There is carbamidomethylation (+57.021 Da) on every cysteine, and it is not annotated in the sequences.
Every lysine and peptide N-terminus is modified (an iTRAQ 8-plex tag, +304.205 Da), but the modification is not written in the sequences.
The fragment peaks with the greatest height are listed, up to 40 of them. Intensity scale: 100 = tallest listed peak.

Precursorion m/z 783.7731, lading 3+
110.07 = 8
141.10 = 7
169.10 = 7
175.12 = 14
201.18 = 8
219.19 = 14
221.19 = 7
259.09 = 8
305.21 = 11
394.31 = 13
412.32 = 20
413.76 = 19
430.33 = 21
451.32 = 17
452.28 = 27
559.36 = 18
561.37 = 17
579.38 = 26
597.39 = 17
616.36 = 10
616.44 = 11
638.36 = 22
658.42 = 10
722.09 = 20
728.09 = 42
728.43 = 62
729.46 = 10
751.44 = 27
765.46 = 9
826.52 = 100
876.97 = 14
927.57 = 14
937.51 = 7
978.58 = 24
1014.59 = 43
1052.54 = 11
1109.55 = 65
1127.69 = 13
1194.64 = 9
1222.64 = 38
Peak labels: y(1) = 175.12, y(5) = 559.36, y(6) = 658.42, y(7) = 729.46, y(8) = 826.52, y(8)^2 = 413.76, y(9) = 927.57, y(10) = 1014.59, y(11) = 1127.69, b(1) = 452.28, b(2) = 638.36, b(3) = 751.44, b(5) = 937.51, b(6) = 1052.54, b(7) = 1109.55, b(8) = 1222.64, a(8) = 1194.64, internal-PA-28 = 141.10, internal-PA = 169.10
Call: FWIGQ(deam)DGLLSTPAVSAIIR [0.98]
PTMs: deamidation on Q5 | Monoisotopic mass: 2348.3047 Da | Bond coverage: 14 of 18 | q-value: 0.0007 | Protein: UDP-Glucose-Pyrophosphorylase/Phosphoglucomutase (UGP/PGM, B7GE51) | Residues: 556-574 | Protein's organism: Phaeodactylum tricornutum | Measured neutral mass: 2348.297 Da | Residues the ladder does not order: G4-Q5, S15-I18

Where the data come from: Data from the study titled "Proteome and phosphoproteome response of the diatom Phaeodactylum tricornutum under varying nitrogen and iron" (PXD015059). The sample is from Phaeodactylum tricornutum. Conditions of this sample: material: cells. Protein digestion was performed with trypsin. What were the spectra measured on? LTQ Orbitrap Velos.